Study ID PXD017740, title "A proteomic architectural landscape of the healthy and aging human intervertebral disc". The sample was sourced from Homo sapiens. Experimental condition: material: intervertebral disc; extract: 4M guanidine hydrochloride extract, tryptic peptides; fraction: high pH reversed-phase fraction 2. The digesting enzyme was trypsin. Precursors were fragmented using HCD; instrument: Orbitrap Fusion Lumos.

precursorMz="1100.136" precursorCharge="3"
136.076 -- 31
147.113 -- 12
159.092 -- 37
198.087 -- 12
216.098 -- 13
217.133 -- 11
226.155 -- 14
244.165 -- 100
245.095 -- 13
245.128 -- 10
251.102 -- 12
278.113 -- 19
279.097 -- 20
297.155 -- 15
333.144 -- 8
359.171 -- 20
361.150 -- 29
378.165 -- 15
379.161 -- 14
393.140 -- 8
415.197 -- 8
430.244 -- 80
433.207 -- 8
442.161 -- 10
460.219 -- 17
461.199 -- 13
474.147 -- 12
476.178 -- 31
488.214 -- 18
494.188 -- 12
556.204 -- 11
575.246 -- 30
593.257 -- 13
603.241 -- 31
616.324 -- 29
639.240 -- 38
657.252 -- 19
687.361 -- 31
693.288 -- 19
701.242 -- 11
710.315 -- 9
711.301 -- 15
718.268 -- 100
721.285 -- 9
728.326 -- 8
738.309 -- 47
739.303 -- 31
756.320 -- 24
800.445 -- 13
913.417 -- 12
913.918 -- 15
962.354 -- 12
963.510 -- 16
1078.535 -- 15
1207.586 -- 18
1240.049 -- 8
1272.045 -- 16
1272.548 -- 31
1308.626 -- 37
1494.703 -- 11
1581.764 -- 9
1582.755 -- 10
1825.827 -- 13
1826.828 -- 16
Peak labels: 147.113 y1 +K, 244.165 y2 +P, 430.244 y3 +W, 616.324 y4 +W, 687.361 y5 +A, 800.445 y6 +L, 963.510 y7 +Y, 1078.535 y8 +D, 1207.586 y9 +E, 1308.626 y10 +T, 1494.703 y11 +W, 1825.827 y14 +PM[Oxidation]S, 913.417 y14++, 1272.045 y20++, 279.097 b2 +YD, 442.161 b3 +Y, 556.204 b4 +N, 657.252 b5 +T, 756.320 b6 +V, 226.155 y2-H2O, 1240.049 y20-CH4SO++, 639.240 b5-H2O, 738.309 b6-H2O, 251.102 a2, 728.326 a6, 198.087 internal NT-H2O, 216.098 internal NT, 217.133 internal PF-CO, 245.095 internal PM[Oxidation], 245.128 internal PF, 278.113 internal YN, 359.171 internal PFN, 361.150 internal YNT-H2O, 379.161 internal YNT, 393.140 internal DYN, 474.147 internal NEDD, 488.214 internal PFNE, 494.188 internal DYNT, 603.241 internal PFNED, 718.268 internal PFNEDD, 136.076 imm Y, 159.092 imm W, 913.918 y14++ M+1, 1272.548 y20++ M+1, 1826.828 y14 M+1
Interpretation: YDYNTVPFNEDDPM[Oxidation]SWTEDYLAWWPK, 0.65 / YDYNTVPFNEDDP[Oxidation]MSWTEDYLAWWPK, 0.30
The site of the modification is ambiguous.
Source protein: Cartilage intermediate layer protein 1 (CILP, O75339); Position in protein: 922-947; Organism: Homo sapiens; Measured neutral mass: 3297.386 Da